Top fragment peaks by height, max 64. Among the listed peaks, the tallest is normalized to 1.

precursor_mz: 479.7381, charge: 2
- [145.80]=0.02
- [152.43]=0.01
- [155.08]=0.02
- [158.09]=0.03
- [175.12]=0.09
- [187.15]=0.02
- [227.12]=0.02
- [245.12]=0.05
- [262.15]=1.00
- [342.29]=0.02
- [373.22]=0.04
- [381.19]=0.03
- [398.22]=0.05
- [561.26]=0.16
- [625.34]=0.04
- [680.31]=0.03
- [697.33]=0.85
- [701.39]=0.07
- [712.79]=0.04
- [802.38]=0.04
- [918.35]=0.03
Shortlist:
#1 GPSRPSDSR [almost certain, 99%]
Mods: none; Elemental formula: C37H63N15O15; Precursor mass error: -1.2 ppm; Backbone bonds with an ion: 4 of 8; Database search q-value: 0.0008
Annotation: 155.08 is b2+ | 158.09 is y1-NH3+ | 175.12 is y1+ | 245.12 is y2-NH3+ | 262.15 is y2+ | 398.22 is b4+ | 561.26 is y5+ | 680.31 is b7-NH3+ | 697.33 is b7+

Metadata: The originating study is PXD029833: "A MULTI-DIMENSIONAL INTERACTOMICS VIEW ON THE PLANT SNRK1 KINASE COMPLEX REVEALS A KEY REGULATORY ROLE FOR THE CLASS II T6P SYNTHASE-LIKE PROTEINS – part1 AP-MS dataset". Sample source (organism): Arabidopsis thaliana. GSrhino tag affinity purification on IgG magnetic beads from total protein extracts (some with DSP cross-linking or digitonin, or TAP), on-bead or in-solution Trypsin/Lys-C digestion, label-free LC-MS/MS on LTQ Orbitrap Velos or Q Exactive. The protein sample was treated with trypsin for digestion.